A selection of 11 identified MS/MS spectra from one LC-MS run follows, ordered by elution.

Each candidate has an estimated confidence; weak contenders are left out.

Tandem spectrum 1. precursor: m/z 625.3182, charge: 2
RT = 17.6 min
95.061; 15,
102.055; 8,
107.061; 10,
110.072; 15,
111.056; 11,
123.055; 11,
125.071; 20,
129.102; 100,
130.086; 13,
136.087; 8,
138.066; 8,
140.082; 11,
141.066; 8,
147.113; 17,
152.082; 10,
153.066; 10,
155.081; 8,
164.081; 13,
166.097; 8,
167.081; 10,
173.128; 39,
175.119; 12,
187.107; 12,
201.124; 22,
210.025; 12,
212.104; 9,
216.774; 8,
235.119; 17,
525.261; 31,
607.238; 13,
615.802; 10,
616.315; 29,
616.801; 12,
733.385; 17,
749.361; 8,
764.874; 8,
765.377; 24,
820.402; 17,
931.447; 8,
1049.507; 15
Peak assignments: immonium E 102.055 | y1-H2O 129.102 | y1-NH3 130.086 | y1 147.113 | a2 173.128 | b2 201.124 | y9²⁺ 525.261 | parent-H2O²⁺ 616.315 | parent-NH3²⁺ 616.801 | y6 749.361 | y7 820.402 | y8-NH3 931.447 | y9 1049.507
Sequences that fit:
* SLTQAKEESEK (confidence 0.90)
Formula: C51H88N14O22 | Backbone bonds with an ion: 4 of 10 | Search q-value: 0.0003 | Precursor neutral mass: 1248.622 Da

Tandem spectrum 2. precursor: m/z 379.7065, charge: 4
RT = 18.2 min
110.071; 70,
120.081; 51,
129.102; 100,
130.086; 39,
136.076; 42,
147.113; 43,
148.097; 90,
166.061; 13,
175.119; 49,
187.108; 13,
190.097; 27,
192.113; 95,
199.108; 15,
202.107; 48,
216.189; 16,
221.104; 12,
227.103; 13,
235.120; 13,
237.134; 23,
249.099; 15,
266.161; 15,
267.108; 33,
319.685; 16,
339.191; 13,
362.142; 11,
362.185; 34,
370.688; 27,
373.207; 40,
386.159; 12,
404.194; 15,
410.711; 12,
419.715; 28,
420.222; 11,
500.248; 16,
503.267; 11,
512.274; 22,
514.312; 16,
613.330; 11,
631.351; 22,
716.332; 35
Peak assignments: immonium H 110.071 | y1-H2O 129.102 | y1-NH3 130.086 | immonium Y 136.076 | y1 147.113 | y3²⁺ 187.108 | b2 237.134 | y5²⁺ 319.685 | y3 373.207
Sequences that fit:
* VHEHYLVHKPEK (confidence 0.90)
Formula: C70H106N20O18 | Backbone bonds with an ion: 4 of 11 | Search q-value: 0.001 | Precursor neutral mass: 1514.797 Da

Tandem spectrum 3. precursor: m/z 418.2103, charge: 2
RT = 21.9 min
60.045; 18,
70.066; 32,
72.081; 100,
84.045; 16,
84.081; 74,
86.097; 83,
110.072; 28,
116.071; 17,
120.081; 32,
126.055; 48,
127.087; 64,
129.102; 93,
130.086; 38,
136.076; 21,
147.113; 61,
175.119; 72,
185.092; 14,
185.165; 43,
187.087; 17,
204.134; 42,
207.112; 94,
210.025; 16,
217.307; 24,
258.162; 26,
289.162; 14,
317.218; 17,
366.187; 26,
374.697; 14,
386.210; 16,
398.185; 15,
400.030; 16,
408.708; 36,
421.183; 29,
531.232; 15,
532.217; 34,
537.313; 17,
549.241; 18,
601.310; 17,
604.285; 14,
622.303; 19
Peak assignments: a1 60.045 | immonium K-NH3 84.081 | immonium L/I 86.097 | immonium H 110.072 | immonium F 120.081 | y1-H2O 129.102 | y1-NH3 130.086 | y1 147.113 | y2 204.134 | a2 207.112 | y3 317.218 | y6-NH3²⁺ 366.187 | y6²⁺ 374.697 | parent-CH4SO²⁺ 386.210 | int M(+15.99)HI 398.185 | y5-CH4SO 537.313 | y5 601.310
Sequences that fit:
* SFM(+15.99)HIGK (confidence 0.99)
Formula: C37H58N10O10S | Backbone bonds with an ion: 5 of 6 | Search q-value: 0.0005 | Precursor neutral mass: 834.406 Da

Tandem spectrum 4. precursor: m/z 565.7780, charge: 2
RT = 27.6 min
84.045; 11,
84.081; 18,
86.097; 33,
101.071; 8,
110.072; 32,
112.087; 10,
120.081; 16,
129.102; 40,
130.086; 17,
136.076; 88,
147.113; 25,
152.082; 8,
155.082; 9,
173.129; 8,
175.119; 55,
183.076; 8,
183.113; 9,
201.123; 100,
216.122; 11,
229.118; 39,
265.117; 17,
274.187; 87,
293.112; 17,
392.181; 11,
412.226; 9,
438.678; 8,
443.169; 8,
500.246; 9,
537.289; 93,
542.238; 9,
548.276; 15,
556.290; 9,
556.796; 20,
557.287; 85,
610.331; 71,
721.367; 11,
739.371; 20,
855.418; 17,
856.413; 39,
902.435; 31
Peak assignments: immonium E-H2O 84.045 | immonium K-NH3 84.081 | immonium L/I 86.097 | immonium H 110.072 | y1-H2O 129.102 | y1-NH3 130.086 | immonium Y 136.076 | y1 147.113 | a2 201.123 | b2 229.118 | int YE-CO 265.117 | int YE 293.112 | b3 392.181 | y4 412.226 | y6 610.331 | y7-H2O 721.367 | y7 739.371 | y8 902.435
Sequences that fit:
* DLYEPTHGAK (confidence 0.99)
Formula: C50H75N13O17 | Backbone bonds with an ion: 5 of 9 | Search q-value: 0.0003 | Precursor neutral mass: 1129.541 Da

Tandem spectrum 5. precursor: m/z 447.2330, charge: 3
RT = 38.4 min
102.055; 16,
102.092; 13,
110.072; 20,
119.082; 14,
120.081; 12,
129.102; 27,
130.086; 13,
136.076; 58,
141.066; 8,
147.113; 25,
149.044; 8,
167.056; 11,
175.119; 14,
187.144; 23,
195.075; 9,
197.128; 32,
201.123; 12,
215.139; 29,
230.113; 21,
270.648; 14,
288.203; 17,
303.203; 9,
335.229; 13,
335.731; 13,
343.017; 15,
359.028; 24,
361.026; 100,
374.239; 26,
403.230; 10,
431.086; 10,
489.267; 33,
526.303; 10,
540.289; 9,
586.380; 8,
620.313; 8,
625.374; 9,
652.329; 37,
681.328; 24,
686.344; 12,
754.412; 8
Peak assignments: immonium E 102.055 | immonium H 110.072 | y1-H2O 129.102 | y1-NH3 130.086 | y1 147.113 | b2 230.113 | y4 526.303 | y5 625.374 | y6 754.412
Sequences that fit:
* TQVEQEVEHLK (confidence 0.90)
Formula: C57H94N16O21 | Backbone bonds with an ion: 5 of 10 | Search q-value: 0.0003 | Precursor neutral mass: 1338.677 Da
Probable second peptide in the scan: ELYDAGVK (2+), giving y3 303.203 | y4 374.239 | y5 489.267 | y6 652.329

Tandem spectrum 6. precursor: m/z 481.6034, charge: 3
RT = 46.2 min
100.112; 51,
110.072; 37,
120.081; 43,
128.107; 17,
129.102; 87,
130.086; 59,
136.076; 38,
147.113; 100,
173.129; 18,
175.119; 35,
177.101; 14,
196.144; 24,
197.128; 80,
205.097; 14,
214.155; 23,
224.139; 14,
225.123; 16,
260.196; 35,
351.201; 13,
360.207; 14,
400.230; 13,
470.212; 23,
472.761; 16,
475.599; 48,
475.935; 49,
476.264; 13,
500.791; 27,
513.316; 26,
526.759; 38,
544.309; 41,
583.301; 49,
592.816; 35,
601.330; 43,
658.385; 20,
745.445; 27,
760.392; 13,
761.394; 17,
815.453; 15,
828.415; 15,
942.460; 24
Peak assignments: y1-H2O 129.102 | y1-NH3 130.086 | y1 147.113 | a2 214.155 | b2-H2O 224.139 | b2-NH3 225.123 | y2 260.196 | parent-H2O³⁺ 475.599 | parent-H2O³⁺ 13C 475.935 | y9²⁺ 500.791 | b10-H2O²⁺ 526.759 | y10²⁺ 544.309 | b11-H2O²⁺ 583.301 | y11-NH3²⁺ 592.816 | y11²⁺ 601.330
Sequences that fit:
* QLNSGADRDLLIK (confidence 0.90)
Formula: C61H107N19O21 | Backbone bonds with an ion: 5 of 12 | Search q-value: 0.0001 | Precursor neutral mass: 1441.788 Da

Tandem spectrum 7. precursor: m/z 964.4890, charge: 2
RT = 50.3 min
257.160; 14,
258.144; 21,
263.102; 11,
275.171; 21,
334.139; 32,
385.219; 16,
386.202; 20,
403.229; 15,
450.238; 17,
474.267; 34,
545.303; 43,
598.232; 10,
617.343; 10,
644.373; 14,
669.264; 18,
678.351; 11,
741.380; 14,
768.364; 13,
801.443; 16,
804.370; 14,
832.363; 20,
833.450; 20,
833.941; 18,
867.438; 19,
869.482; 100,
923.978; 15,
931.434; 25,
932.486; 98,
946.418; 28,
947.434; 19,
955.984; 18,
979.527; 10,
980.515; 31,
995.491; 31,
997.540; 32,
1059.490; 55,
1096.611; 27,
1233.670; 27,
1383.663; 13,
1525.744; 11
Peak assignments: y2-H2O 257.160 | y2-NH3 258.144 | b2 263.102 | y2 275.171 | b3 334.139 | y3-H2O 385.219 | y3-NH3 386.202 | y3 403.229 | y4 474.267 | y5 545.303 | y11²⁺ 617.343 | y6 644.373 | y13²⁺ 741.380 | b7-CH4SO 768.364 | a7 804.370 | b7 832.363 | b8-CH4SO 867.438 | y8 869.482 | b8 931.434 | parent-CH4SO²⁺ 932.486 | y9-NH3 980.515 | b9-CH4SO 995.491 | y9 997.540 | b9 1059.490 | y10 1096.611 | y11 1233.670 | b12 1383.663 | b14 1525.744
Sequences that fit:
* FDALTM(+15.99)HVQPQVAAQQK (confidence 0.99)
Formula: C84H134N24O26S | Backbone bonds with an ion: 12 of 16 | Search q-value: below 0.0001 | Precursor neutral mass: 1926.963 Da

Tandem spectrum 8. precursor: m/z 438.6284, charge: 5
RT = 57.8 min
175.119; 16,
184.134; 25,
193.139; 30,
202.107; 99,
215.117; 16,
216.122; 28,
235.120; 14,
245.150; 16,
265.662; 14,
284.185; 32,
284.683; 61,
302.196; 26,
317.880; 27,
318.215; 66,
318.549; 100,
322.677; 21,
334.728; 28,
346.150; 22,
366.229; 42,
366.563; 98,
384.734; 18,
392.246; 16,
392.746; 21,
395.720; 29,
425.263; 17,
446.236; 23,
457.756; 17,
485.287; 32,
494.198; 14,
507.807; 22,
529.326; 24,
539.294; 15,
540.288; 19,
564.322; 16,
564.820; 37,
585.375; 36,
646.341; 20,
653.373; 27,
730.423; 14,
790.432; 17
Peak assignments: y1 175.119 | b2 235.120 | y6²⁺ 395.720 | y3 425.263 | b5 494.198 | y9²⁺ 539.294 | y4 540.288 | y11²⁺ 646.341 | y5 653.373 | y6 790.432
Sequences that fit:
* HPGDSIYKDVTSVHLDHLR (confidence 0.99)
Formula: C96H149N29O30 | Backbone bonds with an ion: 9 of 18 | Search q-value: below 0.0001 | Precursor neutral mass: 2188.106 Da

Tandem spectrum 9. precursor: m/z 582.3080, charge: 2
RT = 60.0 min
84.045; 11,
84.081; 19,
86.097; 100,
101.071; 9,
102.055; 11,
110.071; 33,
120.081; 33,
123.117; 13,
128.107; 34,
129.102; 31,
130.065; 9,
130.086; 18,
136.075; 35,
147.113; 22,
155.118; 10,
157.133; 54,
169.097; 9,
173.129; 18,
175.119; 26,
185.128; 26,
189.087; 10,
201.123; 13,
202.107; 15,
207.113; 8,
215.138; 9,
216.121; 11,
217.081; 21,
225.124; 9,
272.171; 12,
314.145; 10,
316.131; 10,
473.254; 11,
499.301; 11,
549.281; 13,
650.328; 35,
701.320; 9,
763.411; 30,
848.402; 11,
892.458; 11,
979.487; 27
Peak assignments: immonium E-H2O 84.045 | immonium L/I 86.097 | immonium E 102.055 | a2 157.133 | int LS-CO 173.129 | y1 175.119 | b2 185.128 | int SE-CO 189.087 | int LS 201.123 | int LT 215.138 | int SE 217.081 | y4 549.281 | y5 650.328 | y6 763.411 | y7 892.458 | y8 979.487
Sequences that fit:
* ALSELTTC(+57.02)LR (confidence 0.99)
Formula: C48H86N14O17S | Backbone bonds with an ion: 6 of 9 | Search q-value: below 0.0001 | Precursor neutral mass: 1162.601 Da

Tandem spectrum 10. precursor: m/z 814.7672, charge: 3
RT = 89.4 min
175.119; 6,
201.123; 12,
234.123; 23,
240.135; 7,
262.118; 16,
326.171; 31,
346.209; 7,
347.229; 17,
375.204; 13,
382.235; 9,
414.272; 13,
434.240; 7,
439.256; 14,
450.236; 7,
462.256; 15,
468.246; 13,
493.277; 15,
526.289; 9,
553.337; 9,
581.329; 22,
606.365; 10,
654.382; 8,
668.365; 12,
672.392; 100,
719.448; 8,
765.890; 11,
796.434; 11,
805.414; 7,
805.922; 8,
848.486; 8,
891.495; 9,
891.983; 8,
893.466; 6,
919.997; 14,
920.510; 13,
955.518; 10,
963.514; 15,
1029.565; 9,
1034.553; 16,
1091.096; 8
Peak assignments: a2 234.123 | b2 262.118 | b3 375.204 | y4 414.272 | y16²⁺ 891.495 | y17²⁺ 919.997 | y18²⁺ 955.518 | y9 1029.565 | y20²⁺ 1034.553 | y21²⁺ 1091.096
Sequences that fit:
* NFISAAGPLTNDLVHNLNHPLGK (confidence 0.90)
Formula: C109H172N32O32 | Backbone bonds with an ion: 7 of 22 | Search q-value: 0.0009 | Precursor neutral mass: 2441.280 Da

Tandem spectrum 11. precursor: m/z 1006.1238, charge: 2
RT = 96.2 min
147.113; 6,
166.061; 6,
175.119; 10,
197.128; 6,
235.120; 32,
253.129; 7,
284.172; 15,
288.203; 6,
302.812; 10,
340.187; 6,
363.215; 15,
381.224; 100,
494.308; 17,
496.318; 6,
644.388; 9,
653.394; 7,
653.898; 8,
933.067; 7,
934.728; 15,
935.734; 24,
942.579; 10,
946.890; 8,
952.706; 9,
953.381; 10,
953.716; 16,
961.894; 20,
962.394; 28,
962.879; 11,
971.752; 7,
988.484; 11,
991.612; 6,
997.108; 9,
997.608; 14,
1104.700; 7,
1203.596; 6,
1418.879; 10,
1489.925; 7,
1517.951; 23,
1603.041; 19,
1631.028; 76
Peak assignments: y1 147.113 | int PH 235.120 | y2 284.172 | y3-H2O 363.215 | y3 381.224 | y4 494.308 | b9²⁺ 496.318 | b12-H2O²⁺ 644.388 | b12²⁺ 653.394 | b12²⁺ 13C 653.898 | b17²⁺ 933.067 | b9 991.612 | parent-H2O²⁺ 997.108 | parent-NH3²⁺ 997.608 | b10 1104.700 | b13 1418.879 | b14 1517.951 | b15 1631.028
Sequences that fit:
* VRIPAEVLILNSIVLPHK (confidence 0.90)
Formula: C94H163N25O23 | Backbone bonds with an ion: 8 of 17 | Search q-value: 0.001 | Precursor neutral mass: 2010.233 Da

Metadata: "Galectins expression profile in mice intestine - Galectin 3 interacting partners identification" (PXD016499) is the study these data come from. The material is from Mus musculus. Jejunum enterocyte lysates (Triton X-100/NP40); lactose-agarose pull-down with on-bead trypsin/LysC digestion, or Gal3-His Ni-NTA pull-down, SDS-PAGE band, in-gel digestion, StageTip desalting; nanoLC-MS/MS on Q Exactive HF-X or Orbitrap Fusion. Conditions of this sample: strain: C57BL/6; material: jejunum enterocytes. Proteolysis was carried out with trypsin. Note that fragmentation was by HCD.